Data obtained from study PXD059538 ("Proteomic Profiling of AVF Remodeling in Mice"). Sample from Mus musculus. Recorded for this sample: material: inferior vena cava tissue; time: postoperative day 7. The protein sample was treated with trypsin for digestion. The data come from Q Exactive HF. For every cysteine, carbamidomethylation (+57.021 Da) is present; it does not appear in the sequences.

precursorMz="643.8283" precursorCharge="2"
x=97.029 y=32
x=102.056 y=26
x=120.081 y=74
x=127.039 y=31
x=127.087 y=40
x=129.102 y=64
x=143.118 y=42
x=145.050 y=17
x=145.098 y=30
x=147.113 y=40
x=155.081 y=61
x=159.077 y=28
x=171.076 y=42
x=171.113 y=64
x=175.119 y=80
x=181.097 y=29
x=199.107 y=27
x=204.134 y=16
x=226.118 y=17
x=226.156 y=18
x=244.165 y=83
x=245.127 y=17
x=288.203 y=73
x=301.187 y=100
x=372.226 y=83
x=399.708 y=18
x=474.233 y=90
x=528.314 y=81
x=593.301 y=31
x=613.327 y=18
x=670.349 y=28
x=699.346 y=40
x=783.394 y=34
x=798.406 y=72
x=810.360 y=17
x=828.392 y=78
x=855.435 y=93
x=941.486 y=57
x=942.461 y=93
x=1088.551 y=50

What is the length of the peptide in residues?
11 residues long.

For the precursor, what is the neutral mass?
1285.642 Da, obtained as 2 × (m/z − 1.00728).

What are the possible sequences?
TPFLEASTHQR 0.99

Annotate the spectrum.
175.119: y1
699.346: y6
828.392: y7
941.486: y8
1088.551: y9
593.301: y10(2+)
199.107: b2
181.097: b2-H2O
171.113: a2
102.056: immonium E
120.081: immonium F

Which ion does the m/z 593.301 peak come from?
The peak at m/z 593.301 is y10(2+): the last 10 residues (PFLEASTHQR), charge 2+.

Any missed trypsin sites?
None.

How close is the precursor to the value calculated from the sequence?
Referenced to the computed m/z of 643.8280, the error is +0.4 ppm.

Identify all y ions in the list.
y1, y6, y7, y8, y9 and y10.